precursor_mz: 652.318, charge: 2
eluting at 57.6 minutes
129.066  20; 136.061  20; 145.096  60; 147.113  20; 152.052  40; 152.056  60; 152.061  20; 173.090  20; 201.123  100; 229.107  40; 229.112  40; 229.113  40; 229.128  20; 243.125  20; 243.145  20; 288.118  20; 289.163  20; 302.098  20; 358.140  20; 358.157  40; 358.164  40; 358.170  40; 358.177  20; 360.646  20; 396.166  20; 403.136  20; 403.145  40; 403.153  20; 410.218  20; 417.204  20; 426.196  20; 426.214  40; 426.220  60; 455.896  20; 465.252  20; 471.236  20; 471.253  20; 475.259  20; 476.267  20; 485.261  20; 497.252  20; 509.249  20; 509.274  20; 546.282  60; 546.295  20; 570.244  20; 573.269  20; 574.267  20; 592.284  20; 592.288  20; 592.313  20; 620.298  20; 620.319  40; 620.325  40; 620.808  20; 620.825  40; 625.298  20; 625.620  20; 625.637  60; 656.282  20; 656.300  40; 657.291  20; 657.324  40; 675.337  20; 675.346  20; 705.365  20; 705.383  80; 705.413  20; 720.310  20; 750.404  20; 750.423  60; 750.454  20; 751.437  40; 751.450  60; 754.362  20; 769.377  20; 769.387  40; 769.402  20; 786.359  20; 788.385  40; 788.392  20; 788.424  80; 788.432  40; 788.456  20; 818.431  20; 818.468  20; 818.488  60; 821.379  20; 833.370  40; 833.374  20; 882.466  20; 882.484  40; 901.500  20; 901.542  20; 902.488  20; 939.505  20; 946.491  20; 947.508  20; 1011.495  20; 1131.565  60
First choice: TADDILEANVDK (probable)
Mods: none
Molecular formula: C54H90N14O23
Monoisotopic mass: 1302.6303 Da
Backbone bonds with an ion: 8 of 11
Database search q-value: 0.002
Protein match: Protein translocase subunit SecA (CHLRE_12g517900v5, A0A2K3D3X9)
Residues: 827-838
Observed mass: 1302.621 Da
Annotated peaks:
* 147.113 = y1
* 475.259 = y4
* 546.295 = y5
* 675.337 = y6
* 788.424 = y7
* 901.500 = y8
* 1131.565 = y10
* 173.090 = b2
* 288.118 = b3
* 403.145 = b4
* 657.324 = y6-H2O
* 145.096 = a2

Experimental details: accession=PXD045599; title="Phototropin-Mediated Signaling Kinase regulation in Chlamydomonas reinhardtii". The sample was sourced from Chlamydomonas reinhardtii. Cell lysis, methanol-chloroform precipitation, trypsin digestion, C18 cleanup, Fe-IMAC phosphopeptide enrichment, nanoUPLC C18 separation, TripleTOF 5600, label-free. Proteins were proteolysed with trypsin. Data acquired on TripleTOF 5600.